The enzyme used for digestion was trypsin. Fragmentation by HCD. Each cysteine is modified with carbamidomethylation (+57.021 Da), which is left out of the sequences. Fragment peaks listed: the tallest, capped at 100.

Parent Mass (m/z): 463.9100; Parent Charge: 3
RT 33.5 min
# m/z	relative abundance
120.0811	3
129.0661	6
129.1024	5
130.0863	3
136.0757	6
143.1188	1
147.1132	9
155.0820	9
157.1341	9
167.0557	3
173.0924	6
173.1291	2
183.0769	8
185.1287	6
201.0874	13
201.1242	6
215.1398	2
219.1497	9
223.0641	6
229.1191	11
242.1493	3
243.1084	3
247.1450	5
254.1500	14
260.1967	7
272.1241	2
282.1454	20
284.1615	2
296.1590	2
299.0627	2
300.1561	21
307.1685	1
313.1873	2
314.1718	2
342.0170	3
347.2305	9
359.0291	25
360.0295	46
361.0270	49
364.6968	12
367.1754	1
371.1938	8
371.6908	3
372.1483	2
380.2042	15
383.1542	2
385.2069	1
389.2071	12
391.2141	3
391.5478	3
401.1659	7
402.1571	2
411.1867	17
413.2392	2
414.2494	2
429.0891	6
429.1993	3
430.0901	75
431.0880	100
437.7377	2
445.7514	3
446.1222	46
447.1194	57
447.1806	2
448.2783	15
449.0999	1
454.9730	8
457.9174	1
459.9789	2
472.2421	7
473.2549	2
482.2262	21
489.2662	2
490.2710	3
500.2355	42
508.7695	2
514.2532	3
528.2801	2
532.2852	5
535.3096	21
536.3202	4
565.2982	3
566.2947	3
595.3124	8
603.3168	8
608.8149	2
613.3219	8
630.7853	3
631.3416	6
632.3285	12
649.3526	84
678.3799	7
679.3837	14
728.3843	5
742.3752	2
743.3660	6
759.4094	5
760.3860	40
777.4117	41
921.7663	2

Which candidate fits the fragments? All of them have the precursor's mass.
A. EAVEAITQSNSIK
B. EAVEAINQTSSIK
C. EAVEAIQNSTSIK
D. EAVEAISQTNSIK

C (EAVEAIQNSTSIK).

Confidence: 90%
Peak assignments:
  129.10 y1-H2O
  130.09 y1-NH3
  147.11 y1
  173.09 a2
  183.08 b2-H2O
  201.09 b2
  260.20 y2
  282.15 b3-H2O
  296.16 internal EAI-H2O
  300.16 b3
  313.19 internal AIQ
  314.17 internal EAI
  347.23 y3
  371.19 internal AVEA
  380.20 y7-H2O++
  389.21 y7++
  411.19 b4-H2O
  413.24 internal VEAI
  429.20 b4
  445.75 y8++
  448.28 y4
  472.24 a5
  482.23 b5-H2O
  500.24 b5
  535.31 y5
  595.31 b6-H2O
  613.32 b6
  631.34 y6-H2O
  632.33 y6-NH3
  649.35 y6
  760.39 y7-NH3
  777.41 y7